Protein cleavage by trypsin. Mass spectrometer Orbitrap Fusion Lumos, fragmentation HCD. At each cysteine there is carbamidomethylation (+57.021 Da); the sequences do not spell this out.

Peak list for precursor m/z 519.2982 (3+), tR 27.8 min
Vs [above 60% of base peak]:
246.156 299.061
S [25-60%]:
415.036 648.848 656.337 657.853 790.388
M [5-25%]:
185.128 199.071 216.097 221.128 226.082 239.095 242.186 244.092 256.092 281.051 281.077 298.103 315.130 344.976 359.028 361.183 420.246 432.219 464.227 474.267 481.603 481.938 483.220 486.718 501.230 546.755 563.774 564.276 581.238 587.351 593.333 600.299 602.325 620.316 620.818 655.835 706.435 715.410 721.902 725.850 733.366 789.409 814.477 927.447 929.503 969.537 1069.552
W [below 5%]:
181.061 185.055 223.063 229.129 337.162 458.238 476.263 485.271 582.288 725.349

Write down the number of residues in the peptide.
Residues: 14.

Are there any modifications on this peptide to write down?
None.

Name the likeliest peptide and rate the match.
LKEGAKDVQILDAR
How sure: 0.99

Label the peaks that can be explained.
m/z 229.129: y2-NH3
m/z 242.186: b2
m/z 246.156: y2
m/z 361.183: y3
m/z 474.267: y4
m/z 476.263: b9-H2O^2
m/z 481.603: y13^3
m/z 481.938: y13^3 iso1
m/z 485.271: b9^2
m/z 587.351: y5
m/z 593.333: y11^2
m/z 648.848: y12-H2O^2
m/z 657.853: y12^2
m/z 715.410: y6
m/z 721.902: y13^2
m/z 814.477: y7
m/z 929.503: y8
m/z 969.537: b9